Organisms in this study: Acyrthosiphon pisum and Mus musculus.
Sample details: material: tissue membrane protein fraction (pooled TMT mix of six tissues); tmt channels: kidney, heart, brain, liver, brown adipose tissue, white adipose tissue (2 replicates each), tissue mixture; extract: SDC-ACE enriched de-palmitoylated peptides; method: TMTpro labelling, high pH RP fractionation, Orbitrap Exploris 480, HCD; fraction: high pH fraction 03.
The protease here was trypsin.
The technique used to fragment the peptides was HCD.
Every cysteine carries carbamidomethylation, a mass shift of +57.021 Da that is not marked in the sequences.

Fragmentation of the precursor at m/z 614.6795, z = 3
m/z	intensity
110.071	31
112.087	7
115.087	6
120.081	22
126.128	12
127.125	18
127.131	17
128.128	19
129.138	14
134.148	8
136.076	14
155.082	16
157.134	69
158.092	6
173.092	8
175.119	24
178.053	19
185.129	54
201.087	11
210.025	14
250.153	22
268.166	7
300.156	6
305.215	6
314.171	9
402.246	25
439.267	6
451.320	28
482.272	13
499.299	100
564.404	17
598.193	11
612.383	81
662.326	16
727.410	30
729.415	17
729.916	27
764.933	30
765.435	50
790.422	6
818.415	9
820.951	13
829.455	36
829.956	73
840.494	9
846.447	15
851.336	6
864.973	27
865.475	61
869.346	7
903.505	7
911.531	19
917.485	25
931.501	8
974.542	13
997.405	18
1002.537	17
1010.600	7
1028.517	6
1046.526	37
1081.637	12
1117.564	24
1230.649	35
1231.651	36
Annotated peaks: 112.09 imm. R-NH3, 136.08 imm. Y, 155.08 int. PG, 157.13 a2+, 158.09 y1-NH3+, 173.09 int. AE-CO, 175.12 y1+, 185.13 b2+, 201.09 int. AE, 250.15 y5++, 268.17 int. LPG, 300.16 int. AID, 314.17 b3+, 402.25 y4+, 482.27 y5-NH3+, 499.30 y5+, 612.38 y6+, 727.41 y7+, 729.42 y14++, 729.92 y14++ 13C, 764.93 y15++, 765.44 y15++ 13C, 829.46 y16++, 840.49 y8+, 864.97 y17++, 903.51 a9+, 911.53 y9+, 931.50 b9+, 974.54 a10+, 1002.54 b10+, 1010.60 y10+, 1081.64 y11+, 1230.65 b12+, 1231.65 b12+ 13C
Candidate peptides:
#1 LAEAGYRAVAIDLPGLGR (99%)
Mods: none
Formula: C82H136N24O24
Mass error: +0.4 ppm
Bonds covered: 13 of 17
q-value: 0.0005
Source protein: Putative protein-lysine deacylase ABHD14B (Abhd14b, Q8VCR7)
Position in protein: 57-74
Order not shown by the fragments: G5-R7, G15-G17